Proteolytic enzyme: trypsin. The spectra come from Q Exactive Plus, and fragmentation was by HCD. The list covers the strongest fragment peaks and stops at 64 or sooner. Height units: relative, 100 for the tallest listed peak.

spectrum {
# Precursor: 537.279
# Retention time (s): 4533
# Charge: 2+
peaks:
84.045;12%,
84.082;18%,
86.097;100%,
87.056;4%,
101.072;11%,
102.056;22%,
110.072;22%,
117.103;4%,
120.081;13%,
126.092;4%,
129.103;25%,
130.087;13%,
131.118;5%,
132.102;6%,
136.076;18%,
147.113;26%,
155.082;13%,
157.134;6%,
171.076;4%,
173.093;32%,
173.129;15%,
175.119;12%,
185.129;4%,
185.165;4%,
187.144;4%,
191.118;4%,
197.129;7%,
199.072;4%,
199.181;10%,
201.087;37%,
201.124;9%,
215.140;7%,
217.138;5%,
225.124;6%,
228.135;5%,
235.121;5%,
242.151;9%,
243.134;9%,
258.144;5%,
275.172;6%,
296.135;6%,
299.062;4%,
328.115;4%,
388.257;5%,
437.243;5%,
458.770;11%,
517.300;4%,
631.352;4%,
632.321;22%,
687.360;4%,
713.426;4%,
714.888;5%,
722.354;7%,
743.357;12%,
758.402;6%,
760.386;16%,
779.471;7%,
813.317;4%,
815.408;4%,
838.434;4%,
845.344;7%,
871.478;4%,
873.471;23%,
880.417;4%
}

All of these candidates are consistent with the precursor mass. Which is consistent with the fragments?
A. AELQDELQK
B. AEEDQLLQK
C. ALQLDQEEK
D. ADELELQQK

A
Matching b and y ions: 9 for A, 6 for B, 2 for C and 2 for D.

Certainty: 0.99
Fragment ions: imm. E-H2O 84.045; imm. K-NH3 84.082; imm. L/I 86.097; imm. Q 101.072; imm. E 102.056; y1-H2O 129.103; y1-NH3 130.087; y1 147.113; a2 173.093; b2 201.087; internal EL-CO 215.140; internal EL-H2O 225.124; internal LQ 242.151; internal EL 243.134; y2-NH3 258.144; y2 275.172; y3 388.257; y7 2+ 437.243; y4 517.300; y5 632.321; y6-NH3 743.357; y6 760.386; y7 873.471